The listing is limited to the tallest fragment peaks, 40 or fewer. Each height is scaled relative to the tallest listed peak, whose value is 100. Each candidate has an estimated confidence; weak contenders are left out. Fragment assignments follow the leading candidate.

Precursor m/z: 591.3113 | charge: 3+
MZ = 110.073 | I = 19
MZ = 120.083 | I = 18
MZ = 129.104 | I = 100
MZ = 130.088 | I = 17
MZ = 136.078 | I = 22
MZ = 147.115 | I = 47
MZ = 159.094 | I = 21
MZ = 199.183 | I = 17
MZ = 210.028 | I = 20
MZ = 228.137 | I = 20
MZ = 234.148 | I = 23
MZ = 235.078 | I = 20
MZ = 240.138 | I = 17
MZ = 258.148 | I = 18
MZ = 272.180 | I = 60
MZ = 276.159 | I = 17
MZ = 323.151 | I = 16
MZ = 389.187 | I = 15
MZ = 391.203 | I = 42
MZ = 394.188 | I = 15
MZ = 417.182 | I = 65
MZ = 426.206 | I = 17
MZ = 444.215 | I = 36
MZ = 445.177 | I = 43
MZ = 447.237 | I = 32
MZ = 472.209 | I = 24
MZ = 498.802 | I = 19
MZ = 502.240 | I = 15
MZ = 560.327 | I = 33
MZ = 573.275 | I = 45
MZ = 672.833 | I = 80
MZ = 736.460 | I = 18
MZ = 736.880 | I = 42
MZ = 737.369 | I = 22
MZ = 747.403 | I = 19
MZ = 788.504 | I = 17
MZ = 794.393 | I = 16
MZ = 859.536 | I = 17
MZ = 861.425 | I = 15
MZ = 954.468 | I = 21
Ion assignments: 672.833 [y12^2+]; 272.180 [a2]; 736.880 [y13^2+]; 447.237 [y4]; 159.094 [immonium W]
Rank 1: WIKPEDADEKLASNR
Reliability: about even
Neutral mass: 1770.912 Da

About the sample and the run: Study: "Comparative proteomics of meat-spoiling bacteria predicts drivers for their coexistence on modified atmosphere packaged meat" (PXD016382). Sample details: material: bacterial cells; medium: meat simulation medium; time: exponential growth phase. For digestion, trypsin was used. Measured on Q Exactive HF-X (HCD).